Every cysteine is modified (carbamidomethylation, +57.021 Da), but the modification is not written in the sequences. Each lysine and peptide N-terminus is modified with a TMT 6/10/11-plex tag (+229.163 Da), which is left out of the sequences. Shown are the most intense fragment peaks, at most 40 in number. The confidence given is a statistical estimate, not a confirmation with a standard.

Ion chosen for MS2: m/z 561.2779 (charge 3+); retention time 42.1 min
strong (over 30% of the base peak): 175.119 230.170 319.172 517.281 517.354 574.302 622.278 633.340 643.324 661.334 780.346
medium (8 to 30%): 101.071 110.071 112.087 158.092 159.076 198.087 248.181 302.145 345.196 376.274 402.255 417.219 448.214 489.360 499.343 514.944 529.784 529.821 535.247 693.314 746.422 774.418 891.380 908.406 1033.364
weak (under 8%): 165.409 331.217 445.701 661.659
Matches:
1) TADGSLQSASSEGSR	high
Chemical formula: C63[13C]4H113N20[15N]O29
Calculated mass: 1680.8118 Da
Intensity explained: 73%
Backbone bonds with an ion: 13 of 14
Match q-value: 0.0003
Precursor neutral mass: 1680.812 Da
Fragment assignments: imm. Q at 101.071 | imm. R-NH3 at 112.087 | y1-NH3 at 158.092 | internal SA at 159.076 | y1 at 175.119 | cleaved tag at 230.170 | y3-NH3 at 302.145 | y3 at 319.172 | b1 at 331.217 | b2 at 402.255 | y9-H2O^2 at 445.701 | y4 at 448.214 | b3 at 517.281 | y5 at 535.247 | b4 at 574.302 | y6 at 622.278 | a5 at 633.340 | b5-H2O at 643.324 | b5 at 661.334 | y7 at 693.314 | a6 at 746.422 | b6 at 774.418 | y8 at 780.346 | y9-NH3 at 891.380 | y9 at 908.406

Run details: Taxonomy: Mus musculus. Sample details: material: primary lung fibroblasts; tmt channels: control, hypoosmotic, hyperosmotic, low temperature, high temperature (duplicates) mixed in one run. The digest was prepared with trypsin. Fragment spectra were generated by HCD and measured on Q Exactive.